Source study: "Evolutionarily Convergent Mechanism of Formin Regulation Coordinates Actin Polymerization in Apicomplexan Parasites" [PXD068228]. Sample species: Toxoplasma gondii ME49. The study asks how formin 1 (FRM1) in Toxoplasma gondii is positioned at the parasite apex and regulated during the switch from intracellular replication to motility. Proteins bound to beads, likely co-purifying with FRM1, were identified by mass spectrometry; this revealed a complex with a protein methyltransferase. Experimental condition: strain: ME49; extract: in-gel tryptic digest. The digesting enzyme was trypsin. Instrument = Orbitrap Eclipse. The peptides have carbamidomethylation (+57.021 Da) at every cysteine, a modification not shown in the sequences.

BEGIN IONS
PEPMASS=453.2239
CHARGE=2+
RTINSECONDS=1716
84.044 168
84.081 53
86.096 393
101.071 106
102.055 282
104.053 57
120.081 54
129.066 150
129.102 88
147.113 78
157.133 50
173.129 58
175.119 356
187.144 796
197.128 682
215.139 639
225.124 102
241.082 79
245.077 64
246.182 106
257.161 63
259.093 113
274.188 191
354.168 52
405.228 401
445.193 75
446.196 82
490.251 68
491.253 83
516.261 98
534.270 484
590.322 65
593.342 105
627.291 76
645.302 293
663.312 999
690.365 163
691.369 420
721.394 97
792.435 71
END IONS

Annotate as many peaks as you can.
ion	m/z
y1	175.119
y2	274.188
y3	405.228
y4	534.270
y5	663.312
y2-17	257.161
y4-18	516.261
y5-18	645.302
b2-18	225.124
b3-18	354.168
a1	102.055
a2	215.139
int EE-18	241.082
int EE	259.093
immonium E-18	84.044
immonium L/I	86.096
immonium M	104.053

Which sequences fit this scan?
EIEEMVR (99%)

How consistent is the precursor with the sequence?
With a calculated m/z of 453.2235, the error comes to +0.9 ppm.

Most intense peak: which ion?
The peak at m/z 663.312 is assigned to y5, which represents the last 5 residues (EEMVR), charge 1+.

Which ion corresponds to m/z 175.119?
The identity of the m/z 175.119 peak is y1: the last residue (R), charge 1+.

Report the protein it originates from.
Rhoptry neck protein RON3 (RON3, S8EX30), residues 1300 to 1306 (other genes whose proteins hold it: 1).